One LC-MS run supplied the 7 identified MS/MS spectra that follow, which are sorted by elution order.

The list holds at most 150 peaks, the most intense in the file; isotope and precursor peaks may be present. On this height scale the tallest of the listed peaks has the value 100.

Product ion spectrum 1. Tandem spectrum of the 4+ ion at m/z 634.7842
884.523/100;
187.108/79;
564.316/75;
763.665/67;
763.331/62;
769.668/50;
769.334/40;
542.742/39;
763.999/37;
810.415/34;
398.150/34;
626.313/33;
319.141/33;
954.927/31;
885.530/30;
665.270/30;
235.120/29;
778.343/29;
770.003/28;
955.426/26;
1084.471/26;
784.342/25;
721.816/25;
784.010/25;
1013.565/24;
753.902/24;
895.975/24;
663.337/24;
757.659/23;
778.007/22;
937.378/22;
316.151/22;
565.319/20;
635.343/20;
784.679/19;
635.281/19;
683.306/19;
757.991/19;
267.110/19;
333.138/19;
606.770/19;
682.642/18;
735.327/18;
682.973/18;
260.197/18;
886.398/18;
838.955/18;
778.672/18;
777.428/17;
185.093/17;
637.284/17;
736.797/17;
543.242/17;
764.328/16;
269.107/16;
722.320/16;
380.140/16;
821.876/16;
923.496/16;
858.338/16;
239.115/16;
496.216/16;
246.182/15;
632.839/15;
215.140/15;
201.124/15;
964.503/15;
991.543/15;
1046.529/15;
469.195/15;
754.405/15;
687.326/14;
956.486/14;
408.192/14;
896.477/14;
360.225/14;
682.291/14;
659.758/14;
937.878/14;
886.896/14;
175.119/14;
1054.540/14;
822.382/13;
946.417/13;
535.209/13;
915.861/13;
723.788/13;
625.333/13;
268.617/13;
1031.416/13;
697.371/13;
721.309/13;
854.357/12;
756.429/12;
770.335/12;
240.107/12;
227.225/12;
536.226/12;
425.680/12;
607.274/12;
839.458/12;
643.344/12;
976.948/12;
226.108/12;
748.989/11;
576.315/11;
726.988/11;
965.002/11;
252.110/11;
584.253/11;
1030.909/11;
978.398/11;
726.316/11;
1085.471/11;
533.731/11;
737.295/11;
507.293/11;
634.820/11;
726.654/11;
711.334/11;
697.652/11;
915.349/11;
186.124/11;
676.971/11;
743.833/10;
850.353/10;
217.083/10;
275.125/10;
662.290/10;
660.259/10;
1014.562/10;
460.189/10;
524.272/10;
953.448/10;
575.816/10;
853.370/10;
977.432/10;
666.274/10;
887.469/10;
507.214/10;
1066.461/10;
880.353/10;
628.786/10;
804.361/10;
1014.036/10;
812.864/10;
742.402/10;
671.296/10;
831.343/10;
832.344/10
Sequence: SVEMHHESLTEATPGDNVGFNVK with a calcium ion in place of two protons (+37.947 Da) (unlocalised)
Chance of being right: 0.90
Protein's organism: Danio rerio
Matched peaks:
y2 +VK: 246.182
y3 +N: 360.225
y4 +F: 507.293
y5 +G: 564.316
y7 +NV: 777.428
y10 +PGD: 1046.529
y14²⁺: 743.833
y18²⁺: 976.948
y21³⁺ +EMH: 784.010
b2 +SV: 187.108
b3 +E: 316.151
b5 +MH: 584.253
b6 +H: 721.309
b7 +E: 850.353
b7²⁺: 425.680
b8 +S: 937.378
b8²⁺: 469.195
b11²⁺ +LTE[+37.9469]: 659.758
b16²⁺: 880.353
b8-H2O²⁺: 460.189
b13-H2O²⁺: 736.797
b18-NH3²⁺: 978.398
internal-GFN: 319.141
internal-EMH-H2O: 380.140
internal-EMH: 398.150
internal-EMHH: 535.209
y5+i: 565.319
b11²⁺+i: 660.259
b13-H2O²⁺+i: 737.295
y21³⁺+i: 784.342
y21³⁺+2i: 784.679

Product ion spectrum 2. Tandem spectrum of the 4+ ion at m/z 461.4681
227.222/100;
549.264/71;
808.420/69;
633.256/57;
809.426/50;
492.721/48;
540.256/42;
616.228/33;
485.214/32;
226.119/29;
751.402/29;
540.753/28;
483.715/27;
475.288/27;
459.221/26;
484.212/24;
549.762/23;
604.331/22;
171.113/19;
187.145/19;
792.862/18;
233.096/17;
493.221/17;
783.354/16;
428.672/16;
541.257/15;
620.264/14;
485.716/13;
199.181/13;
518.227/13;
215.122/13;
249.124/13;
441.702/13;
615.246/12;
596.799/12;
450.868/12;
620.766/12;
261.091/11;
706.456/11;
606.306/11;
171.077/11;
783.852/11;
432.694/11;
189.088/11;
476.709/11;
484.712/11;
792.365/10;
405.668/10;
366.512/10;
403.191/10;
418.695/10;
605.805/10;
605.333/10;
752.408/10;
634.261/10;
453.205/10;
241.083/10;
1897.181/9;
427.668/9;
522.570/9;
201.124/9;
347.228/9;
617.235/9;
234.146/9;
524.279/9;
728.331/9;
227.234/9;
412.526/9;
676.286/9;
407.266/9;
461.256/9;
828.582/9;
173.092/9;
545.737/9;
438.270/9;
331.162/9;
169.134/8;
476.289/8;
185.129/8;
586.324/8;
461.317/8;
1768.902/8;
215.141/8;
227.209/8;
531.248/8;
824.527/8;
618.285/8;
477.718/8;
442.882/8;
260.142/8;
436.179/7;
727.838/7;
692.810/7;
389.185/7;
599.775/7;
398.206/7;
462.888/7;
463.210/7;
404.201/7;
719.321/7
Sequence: KMEEDILLLEDQNSK plus a calcium ion in place of two protons (+37.947 Da), site not determined
Chance of being right: 0.90
Protein's organism: Danio rerio
Matched peaks:
y2 +SK: 234.146
y7²⁺: 436.179
y8²⁺ +L: 492.721
y9²⁺ +L: 549.264
y10²⁺ +I: 605.805
y12²⁺ +ED: 727.838
y13²⁺ +E: 792.365
b2 +KM: 260.142
b3 +E: 389.185
b4 +E: 518.227
b5 +D: 633.256
y3-NH3: 331.162
y4-NH3: 459.221
y7-NH3²⁺: 427.668
y8-H2O²⁺: 483.715
y9-H2O²⁺: 540.256
y10-H2O²⁺: 596.799
y12-NH3²⁺: 719.321
y13-H2O²⁺: 783.354
b5-H2O: 615.246
b5-NH3: 616.228
b6-H2O: 728.331
b10-NH3²⁺: 618.285
y8-H2O²⁺+i: 484.212
y8-H2O²⁺+2i: 484.712
y8²⁺+i: 493.221
y9-H2O²⁺+i: 540.753
y9-H2O²⁺+2i: 541.257
y9²⁺+i: 549.762
y10²⁺+i: 606.306
b5-NH3+i: 617.235
b5+i: 634.261
y13-H2O²⁺+i: 783.852
y13²⁺+i: 792.862

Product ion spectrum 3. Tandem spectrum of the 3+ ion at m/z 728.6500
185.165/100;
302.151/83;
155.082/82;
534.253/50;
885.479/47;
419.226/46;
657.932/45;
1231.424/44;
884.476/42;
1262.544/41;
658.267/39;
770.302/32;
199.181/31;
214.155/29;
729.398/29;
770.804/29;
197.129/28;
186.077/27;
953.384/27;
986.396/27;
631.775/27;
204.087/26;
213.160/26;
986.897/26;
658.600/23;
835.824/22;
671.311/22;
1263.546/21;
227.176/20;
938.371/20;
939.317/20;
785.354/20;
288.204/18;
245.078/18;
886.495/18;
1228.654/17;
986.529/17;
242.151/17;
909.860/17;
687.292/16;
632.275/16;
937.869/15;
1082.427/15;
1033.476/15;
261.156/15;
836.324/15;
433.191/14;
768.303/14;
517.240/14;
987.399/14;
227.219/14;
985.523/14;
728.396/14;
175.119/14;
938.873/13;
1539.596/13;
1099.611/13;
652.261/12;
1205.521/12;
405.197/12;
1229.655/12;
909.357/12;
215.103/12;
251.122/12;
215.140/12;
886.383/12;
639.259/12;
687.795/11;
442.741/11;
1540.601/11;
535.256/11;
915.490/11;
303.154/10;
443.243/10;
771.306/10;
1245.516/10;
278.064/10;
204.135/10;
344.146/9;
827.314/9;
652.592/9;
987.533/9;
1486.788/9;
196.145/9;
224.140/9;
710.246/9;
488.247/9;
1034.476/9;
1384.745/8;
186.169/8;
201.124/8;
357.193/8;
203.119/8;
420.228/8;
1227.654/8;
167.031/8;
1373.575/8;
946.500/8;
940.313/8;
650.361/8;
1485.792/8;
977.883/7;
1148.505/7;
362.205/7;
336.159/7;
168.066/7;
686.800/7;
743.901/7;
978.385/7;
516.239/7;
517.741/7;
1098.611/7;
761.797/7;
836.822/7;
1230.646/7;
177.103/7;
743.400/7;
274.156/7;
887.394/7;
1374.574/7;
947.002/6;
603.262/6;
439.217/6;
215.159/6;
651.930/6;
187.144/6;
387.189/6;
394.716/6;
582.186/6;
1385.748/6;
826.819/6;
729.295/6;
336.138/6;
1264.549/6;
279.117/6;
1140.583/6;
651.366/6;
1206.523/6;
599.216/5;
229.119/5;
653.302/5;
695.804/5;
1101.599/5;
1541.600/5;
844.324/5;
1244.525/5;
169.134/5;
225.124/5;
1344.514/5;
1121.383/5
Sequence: VIPGFMC[+45.9877]QGGDFTNHN[+0.9840]GTGGK
Chance of being right: 0.90
Protein's organism: Danio rerio
Matched peaks:
y2 +GK: 204.135
y3 +G: 261.156
y4 +T: 362.205
y5 +G: 419.226
y6 +N[+0.9840]: 534.253
y7 +H: 671.311
y7²⁺: 336.159
y8 +N: 785.354
y10 +FT: 1033.476
y10²⁺: 517.240
y11 +D: 1148.505
y12 +G: 1205.521
y12²⁺: 603.262
y13 +G: 1262.544
y13²⁺: 631.775
y14²⁺ +Q: 695.804
y15 +C[+45.9877]: 1539.596
y15²⁺: 770.302
y16²⁺ +M: 835.824
y17²⁺ +F: 909.357
y18²⁺ +G: 937.869
y19²⁺ +P: 986.396
y19³⁺: 657.932
b2 +VI: 213.160
y6-H2O: 516.239
y7-H2O: 653.302
y13-H2O: 1244.525
y13-NH3: 1245.516
y14-NH3: 1373.575
y14-H2O²⁺: 686.800
y14-NH3²⁺: 687.292
y16-H2O²⁺: 826.819
y16-NH3²⁺: 827.314
y19-NH3²⁺: 977.883
b18-H2O²⁺: 953.384
a2: 185.165
internal-PGF: 302.151
internal-GFM: 336.138
internal-PGFM: 433.191
internal-PGFMC[+45.9877]: 582.186
internal-PGFMC[+45.9877]Q: 710.246
a2+i: 186.169
internal-PGF+i: 303.154
y5+i: 420.228
y10²⁺+i: 517.741
y6+i: 535.256
y13²⁺+i: 632.275
y19³⁺+i: 658.267
y19³⁺+2i: 658.600
y14-NH3²⁺+i: 687.795
y15²⁺+i: 770.804
y15²⁺+2i: 771.306
y16²⁺+i: 836.324
y16²⁺+2i: 836.822
y17²⁺+i: 909.860
y18²⁺+i: 938.371
y18²⁺+2i: 938.873
y19-NH3²⁺+i: 978.385
y19²⁺+i: 986.897
y19²⁺+2i: 987.399
y10+i: 1034.476
y12+i: 1206.523
y13+i: 1263.546
y13+2i: 1264.549
y14-NH3+i: 1374.574
y15+i: 1540.601
y15+2i: 1541.600

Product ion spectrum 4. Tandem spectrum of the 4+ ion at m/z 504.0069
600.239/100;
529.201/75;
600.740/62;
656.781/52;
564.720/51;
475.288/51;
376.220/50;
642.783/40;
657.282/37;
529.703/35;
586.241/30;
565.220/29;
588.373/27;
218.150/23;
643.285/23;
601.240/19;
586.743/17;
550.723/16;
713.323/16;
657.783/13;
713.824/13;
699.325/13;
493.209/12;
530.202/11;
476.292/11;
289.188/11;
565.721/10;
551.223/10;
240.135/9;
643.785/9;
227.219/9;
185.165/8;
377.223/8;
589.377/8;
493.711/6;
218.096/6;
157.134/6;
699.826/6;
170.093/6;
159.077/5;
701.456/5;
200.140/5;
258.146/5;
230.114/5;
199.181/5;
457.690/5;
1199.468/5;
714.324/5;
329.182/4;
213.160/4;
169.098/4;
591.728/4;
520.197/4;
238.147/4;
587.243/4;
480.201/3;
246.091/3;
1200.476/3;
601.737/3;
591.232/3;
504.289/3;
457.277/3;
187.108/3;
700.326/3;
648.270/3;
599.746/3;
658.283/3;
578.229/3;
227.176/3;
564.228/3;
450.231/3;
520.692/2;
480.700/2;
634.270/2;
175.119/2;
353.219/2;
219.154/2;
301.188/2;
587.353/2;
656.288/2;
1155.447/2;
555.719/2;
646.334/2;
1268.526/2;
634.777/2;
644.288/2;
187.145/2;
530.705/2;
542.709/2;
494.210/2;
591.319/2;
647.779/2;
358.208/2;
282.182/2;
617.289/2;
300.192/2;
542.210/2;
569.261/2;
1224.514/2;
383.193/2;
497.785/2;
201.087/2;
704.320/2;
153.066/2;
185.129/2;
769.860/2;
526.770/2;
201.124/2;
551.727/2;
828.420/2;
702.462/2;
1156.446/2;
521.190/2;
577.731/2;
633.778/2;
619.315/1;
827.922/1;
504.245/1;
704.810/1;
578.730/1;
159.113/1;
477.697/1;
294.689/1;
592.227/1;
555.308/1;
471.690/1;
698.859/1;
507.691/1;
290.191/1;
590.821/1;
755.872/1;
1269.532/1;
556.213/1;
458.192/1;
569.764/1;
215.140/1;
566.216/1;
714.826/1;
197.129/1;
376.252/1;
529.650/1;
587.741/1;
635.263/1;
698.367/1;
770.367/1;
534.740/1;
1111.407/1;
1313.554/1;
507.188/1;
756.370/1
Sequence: NMITGTSQADAALLIVSAAK plus a calcium ion in place of two protons (+37.947 Da), site not determined
Chance of being right: 0.90
Protein's organism: Danio rerio
Matched peaks:
y2 +AK: 218.150
y3 +A: 289.188
y4 +S: 376.220
y5 +V: 475.288
y5²⁺: 238.147
y6 +I: 588.373
y6²⁺: 294.689
y7 +L: 701.456
y12²⁺: 590.821
y14²⁺ +SQ: 698.367
y17²⁺ +TGT: 827.922
b2 +NM: 246.091
b12: 1199.468
y2-H2O: 200.140
y2-NH3: 201.124
y4-H2O: 358.208
y5-H2O: 457.277
y13-NH3²⁺: 646.334
b11-NH3: 1111.407
a2: 218.096
internal-SAA: 230.114
internal-VSA-H2O: 240.135
internal-VSA: 258.146
internal-IVS-H2O: 282.182
internal-IVS: 300.192
internal-VSAA: 329.182
y2+i: 219.154
y3+i: 290.191
y4+i: 377.223
y5+i: 476.292
y6+i: 589.377
y12²⁺+i: 591.319
y7+i: 702.462
y17²⁺+i: 828.420
b12+i: 1200.476

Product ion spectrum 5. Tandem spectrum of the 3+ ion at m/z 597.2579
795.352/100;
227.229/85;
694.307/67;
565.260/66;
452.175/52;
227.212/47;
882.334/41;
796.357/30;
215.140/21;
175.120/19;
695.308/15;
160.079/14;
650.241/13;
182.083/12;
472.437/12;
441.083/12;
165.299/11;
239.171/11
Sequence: MTN[+0.9840]GFSGADLTEIC[+45.9877]QR
Chance of being right: 0.90
Protein's organism: Danio rerio
Matched peaks:
y1 +R: 175.120
y3 +C[+45.9877]Q: 452.175
y4 +I: 565.260
y5 +E: 694.307
y6 +T: 795.352
b9: 882.334
internal-LT: 215.140
y5+i: 695.308
y6+i: 796.357

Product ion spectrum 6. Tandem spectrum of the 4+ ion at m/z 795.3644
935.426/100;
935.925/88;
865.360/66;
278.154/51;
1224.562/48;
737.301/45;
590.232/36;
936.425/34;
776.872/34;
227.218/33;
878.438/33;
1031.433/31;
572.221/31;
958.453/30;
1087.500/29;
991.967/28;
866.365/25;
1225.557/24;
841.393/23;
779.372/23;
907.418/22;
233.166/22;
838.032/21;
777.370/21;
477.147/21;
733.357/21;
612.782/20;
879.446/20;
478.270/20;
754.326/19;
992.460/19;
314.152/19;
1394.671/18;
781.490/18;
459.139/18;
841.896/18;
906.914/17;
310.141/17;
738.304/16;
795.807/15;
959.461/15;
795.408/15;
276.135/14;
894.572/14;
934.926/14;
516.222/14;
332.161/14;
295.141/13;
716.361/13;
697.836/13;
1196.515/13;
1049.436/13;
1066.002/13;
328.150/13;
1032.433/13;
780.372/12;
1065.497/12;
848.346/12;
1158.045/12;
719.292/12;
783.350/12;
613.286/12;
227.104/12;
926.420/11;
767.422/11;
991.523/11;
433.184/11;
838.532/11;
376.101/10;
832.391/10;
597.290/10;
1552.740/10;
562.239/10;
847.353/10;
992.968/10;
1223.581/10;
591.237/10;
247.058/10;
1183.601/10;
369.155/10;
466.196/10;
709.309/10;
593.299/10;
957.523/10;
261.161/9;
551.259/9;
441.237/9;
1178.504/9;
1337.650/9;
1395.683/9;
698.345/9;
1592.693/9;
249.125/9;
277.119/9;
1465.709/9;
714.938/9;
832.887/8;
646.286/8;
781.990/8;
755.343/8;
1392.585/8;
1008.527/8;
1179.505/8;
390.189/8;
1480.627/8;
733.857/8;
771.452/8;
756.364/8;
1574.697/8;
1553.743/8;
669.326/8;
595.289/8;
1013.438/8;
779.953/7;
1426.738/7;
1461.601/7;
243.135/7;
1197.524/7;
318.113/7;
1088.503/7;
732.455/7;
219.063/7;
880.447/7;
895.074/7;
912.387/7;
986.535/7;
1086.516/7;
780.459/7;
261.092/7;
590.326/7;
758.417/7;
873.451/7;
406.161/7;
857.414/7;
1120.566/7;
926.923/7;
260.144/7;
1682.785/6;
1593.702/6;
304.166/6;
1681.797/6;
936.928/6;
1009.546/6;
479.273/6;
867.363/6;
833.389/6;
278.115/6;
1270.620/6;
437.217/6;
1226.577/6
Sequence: C[+45.9877]PETLFQPSFIGMESAGIHETTYN[+0.9840]SIMK
Chance of being right: 0.85
Matched peaks:
y2 +MK: 278.154
y4 +SI: 478.270
y5 +N[+0.9840]: 593.299
y6 +Y: 756.364
y7 +T: 857.414
y8 +T: 958.453
y9 +E: 1087.500
y10 +H: 1224.562
y10²⁺: 612.782
y11 +I: 1337.650
y11²⁺: 669.326
y12 +G: 1394.671
y12²⁺: 697.836
y13 +A: 1465.709
y13²⁺: 733.357
y14 +S: 1552.740
y14²⁺: 776.872
y15²⁺ +E: 841.393
y16²⁺ +M: 906.914
y17²⁺ +G: 935.426
y18²⁺ +I: 991.967
y19²⁺ +F: 1065.497
b2 +C[+45.9877]P: 247.058
b3 +E: 376.101
b4 +T: 477.147
b5 +L: 590.232
b6 +F: 737.301
b7 +Q: 865.360
b9 +PS: 1049.436
b10 +F: 1196.515
y2-H2O: 260.144
y15-H2O²⁺: 832.391
y17-H2O²⁺: 926.420
b4-H2O: 459.139
b5-H2O: 572.221
b6-H2O: 719.292
b7-H2O: 847.353
b9-H2O: 1031.433
b10-H2O: 1178.504
b13-NH3: 1480.627
a2: 219.063
a5: 562.239
a6: 709.309
internal-PE: 227.104
internal-LF-CO: 233.166
internal-ME: 261.092
internal-LF: 261.161
internal-FQ: 276.135
internal-PET-H2O: 310.141
internal-PSF-H2O: 314.152
internal-GME: 318.113
internal-PET: 328.150
internal-PSF: 332.161
internal-GIHE: 437.217
internal-PETL: 441.237
internal-PETLFQ: 716.361
y4+i: 479.273
b5+i: 591.237
y10²⁺+i: 613.286
y13²⁺+i: 733.857
b6+i: 738.304
y14²⁺+i: 777.370
y15-H2O²⁺+i: 832.887
y15-H2O²⁺+2i: 833.389
y15²⁺+i: 841.896
b7+i: 866.365
b7+2i: 867.363
y16²⁺+i: 907.418
y17-H2O²⁺+i: 926.923
y17²⁺+i: 935.925
y17²⁺+2i: 936.425
y17²⁺+3i: 936.928
y8+i: 959.461
y18²⁺+i: 992.460
y18²⁺+2i: 992.968
b9-H2O+i: 1032.433
y19²⁺+i: 1066.002
y9+i: 1088.503
b10-H2O+i: 1179.505
b10+i: 1197.524
y10+i: 1225.557
y12+i: 1395.683
y14+i: 1553.743

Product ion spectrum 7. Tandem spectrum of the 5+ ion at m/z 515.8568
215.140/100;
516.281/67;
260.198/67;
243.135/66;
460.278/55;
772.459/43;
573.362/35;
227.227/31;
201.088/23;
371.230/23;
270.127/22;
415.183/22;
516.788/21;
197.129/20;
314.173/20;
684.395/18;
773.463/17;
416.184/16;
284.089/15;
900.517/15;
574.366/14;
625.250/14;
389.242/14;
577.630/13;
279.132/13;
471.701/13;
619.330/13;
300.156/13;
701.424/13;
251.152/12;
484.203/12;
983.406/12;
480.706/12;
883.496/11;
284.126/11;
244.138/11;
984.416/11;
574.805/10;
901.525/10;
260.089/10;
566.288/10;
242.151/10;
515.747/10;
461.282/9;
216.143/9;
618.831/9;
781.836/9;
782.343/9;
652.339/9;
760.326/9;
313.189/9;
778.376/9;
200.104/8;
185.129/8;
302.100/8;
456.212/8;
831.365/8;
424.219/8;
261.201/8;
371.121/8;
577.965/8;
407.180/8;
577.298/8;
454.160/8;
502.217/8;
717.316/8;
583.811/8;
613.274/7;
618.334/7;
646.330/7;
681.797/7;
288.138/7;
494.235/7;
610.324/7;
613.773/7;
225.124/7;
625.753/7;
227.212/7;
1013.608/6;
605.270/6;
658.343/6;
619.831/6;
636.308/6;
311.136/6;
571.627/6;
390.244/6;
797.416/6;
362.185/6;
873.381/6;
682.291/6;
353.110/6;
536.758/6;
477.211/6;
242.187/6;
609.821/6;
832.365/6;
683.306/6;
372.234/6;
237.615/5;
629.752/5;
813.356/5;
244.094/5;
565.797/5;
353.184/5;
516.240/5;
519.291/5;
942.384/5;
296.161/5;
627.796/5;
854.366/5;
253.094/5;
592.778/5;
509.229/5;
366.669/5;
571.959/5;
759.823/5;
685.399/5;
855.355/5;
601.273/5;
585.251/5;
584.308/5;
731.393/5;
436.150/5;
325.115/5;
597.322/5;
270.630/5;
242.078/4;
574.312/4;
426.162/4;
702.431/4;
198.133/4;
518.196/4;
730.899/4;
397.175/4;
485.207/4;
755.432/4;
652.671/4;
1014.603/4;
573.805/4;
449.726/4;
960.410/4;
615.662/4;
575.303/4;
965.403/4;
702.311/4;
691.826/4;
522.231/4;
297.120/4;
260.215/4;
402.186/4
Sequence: LEGDSTELHDQIAELQAQIAELK plus an aluminium ion in place of three protons (+23.958 Da), site not determined
Chance of being right: 0.90
Protein's organism: Danio rerio
Matched peaks:
y2 +LK: 260.198
y3 +E: 389.242
y4 +A: 460.278
y5 +I: 573.362
y6 +Q: 701.424
y7 +A: 772.459
y8 +Q: 900.517
y9 +L: 1013.608
y10²⁺ +E[+23.9581]: 583.811
y11²⁺ +A: 619.330
y14²⁺ +DQI: 797.416
y15³⁺ +H: 577.630
y17³⁺ +EL: 658.343
y21³⁺: 778.376
b2 +LE: 243.135
b3 +G: 300.156
b4 +D: 415.183
b5 +S: 502.217
b11²⁺: 613.274
b14²⁺ +IAE[+23.9581]: 781.836
y2-H2O: 242.187
y3-H2O: 371.230
y6-NH3: 684.395
y7-NH3: 755.432
y8-NH3: 883.496
y10-H2O²⁺: 574.805
y11-H2O²⁺: 610.324
y13-H2O²⁺: 730.899
y13-NH3²⁺: 731.393
b2-H2O: 225.124
b4-H2O: 397.175
b5-H2O: 484.203
b6-H2O: 585.251
a2: 215.140
internal-IA: 185.129
internal-QA: 200.104
internal-AE: 201.088
internal-GDS-H2O: 242.078
internal-QI: 242.151
internal-DQ: 244.094
internal-LH: 251.152
internal-HD: 253.094
internal-GDS: 260.089
internal-EGD-H2O: 284.089
internal-IAE-H2O: 296.161
internal-EGD: 302.100
internal-QIA: 313.189
internal-IAE: 314.173
internal-LHDQ: 494.235
a2+i: 216.143
b2+i: 244.138
y2+i: 261.201
y3-H2O+i: 372.234
y3+i: 390.244
y4+i: 461.282
b5-H2O+i: 485.207
y5+i: 574.366
y10-H2O²⁺+i: 575.303
y15³⁺+i: 577.965
y10²⁺+i: 584.308
b11²⁺+i: 613.773
y11²⁺+i: 619.831
y6-NH3+i: 685.399
y6+i: 702.431
y7+i: 773.463
b14²⁺+i: 782.343
y8+i: 901.525
y9+i: 1014.603

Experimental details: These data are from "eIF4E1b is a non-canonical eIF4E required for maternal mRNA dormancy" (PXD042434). Source species: Danio rerio. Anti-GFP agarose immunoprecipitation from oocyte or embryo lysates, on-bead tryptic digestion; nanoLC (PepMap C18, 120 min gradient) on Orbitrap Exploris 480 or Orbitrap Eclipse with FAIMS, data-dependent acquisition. The protein sample was treated with trypsin for digestion. Fragmentation | HCD.